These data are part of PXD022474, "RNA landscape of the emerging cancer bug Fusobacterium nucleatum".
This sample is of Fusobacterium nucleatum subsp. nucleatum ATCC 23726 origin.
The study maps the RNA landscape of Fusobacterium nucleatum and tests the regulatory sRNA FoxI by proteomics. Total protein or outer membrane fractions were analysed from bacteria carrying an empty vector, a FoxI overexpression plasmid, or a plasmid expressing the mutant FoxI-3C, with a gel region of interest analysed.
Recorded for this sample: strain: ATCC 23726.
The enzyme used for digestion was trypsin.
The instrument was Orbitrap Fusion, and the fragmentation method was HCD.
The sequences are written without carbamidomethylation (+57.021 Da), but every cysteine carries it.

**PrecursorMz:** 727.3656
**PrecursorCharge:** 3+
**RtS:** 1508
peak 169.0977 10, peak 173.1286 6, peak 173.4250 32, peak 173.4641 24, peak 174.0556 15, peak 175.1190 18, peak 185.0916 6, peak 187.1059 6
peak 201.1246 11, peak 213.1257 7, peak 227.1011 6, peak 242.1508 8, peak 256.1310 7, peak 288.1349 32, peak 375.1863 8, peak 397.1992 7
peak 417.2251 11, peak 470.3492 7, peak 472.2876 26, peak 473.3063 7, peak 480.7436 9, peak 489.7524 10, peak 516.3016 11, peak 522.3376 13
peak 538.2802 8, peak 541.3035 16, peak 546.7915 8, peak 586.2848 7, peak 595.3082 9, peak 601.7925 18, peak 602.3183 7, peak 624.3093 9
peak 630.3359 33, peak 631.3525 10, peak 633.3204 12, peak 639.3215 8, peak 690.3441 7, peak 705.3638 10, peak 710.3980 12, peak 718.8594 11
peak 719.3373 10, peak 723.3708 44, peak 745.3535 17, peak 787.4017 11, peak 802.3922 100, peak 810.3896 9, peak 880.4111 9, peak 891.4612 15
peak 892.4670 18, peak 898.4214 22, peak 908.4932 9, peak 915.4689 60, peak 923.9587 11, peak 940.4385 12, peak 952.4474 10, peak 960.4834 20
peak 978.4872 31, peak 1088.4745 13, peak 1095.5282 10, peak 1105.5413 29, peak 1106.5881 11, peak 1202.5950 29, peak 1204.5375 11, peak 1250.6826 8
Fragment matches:
802.39	y8
915.47	y9
630.34	y6
898.42	y9-NH3
175.12	y1
745.35	y7
633.32	b11^2
718.86	y14-NH3^2
516.30	y5
417.23	y4
169.10	b3-H2O^2
595.31	b5-NH3
624.31	b11-H2O^2
242.15	b4^2
256.13	internal PAS
227.10	b2
First choice: (fo)-TPKKEDPASPWLGDNVNAGR (0.30)
Neutral mass: 2179.075 Da